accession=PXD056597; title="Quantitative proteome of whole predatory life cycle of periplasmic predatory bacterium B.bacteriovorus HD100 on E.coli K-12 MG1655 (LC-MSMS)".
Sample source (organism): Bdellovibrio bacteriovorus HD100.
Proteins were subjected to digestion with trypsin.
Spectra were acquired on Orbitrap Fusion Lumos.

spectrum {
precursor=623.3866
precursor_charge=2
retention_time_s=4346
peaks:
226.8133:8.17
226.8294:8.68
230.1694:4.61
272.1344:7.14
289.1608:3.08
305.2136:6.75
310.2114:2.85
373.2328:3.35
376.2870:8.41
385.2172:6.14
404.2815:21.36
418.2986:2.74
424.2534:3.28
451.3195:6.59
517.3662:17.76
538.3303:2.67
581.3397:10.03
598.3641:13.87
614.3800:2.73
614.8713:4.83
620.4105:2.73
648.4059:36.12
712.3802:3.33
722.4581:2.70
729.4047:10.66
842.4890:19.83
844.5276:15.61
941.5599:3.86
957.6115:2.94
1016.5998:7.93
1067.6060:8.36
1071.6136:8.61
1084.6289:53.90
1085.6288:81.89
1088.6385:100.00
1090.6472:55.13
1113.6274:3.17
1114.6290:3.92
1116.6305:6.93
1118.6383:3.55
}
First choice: (+304.21)-VIMPVLNR
Assignment confidence: 0.99
Other candidates: none
Modified residues: a TMTpro tag on the N-terminus; Chemical formula: C50[13C]7H101N13[15N]2O13S; Precursor mass error: -1.0 ppm; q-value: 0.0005; From protein: Uncharacterized protein (Bd2386, Q6MKK2); Protein positions: 166-173; Residues whose order the peaks leave open: P4-V5, N7-R8
Identified fragments: 648.4059 b3, 404.2815 b1, 842.4890 y7, 517.3662 b2, 844.5276 b5, 598.3641 y5, 729.4047 y6, 581.3397 y5-NH3, 376.2870 a1, 272.1344 y2-NH3, 305.2136 cleaved tag, 385.2172 y3-NH3, 614.8713 precursor-NH3^2+, 712.3802 y6-NH3, 424.2534 internal PVLN, 289.1608 y2, 957.6115 b6, 310.2114 internal PVL, 614.3800 precursor-H2O^2+, 620.4105 a3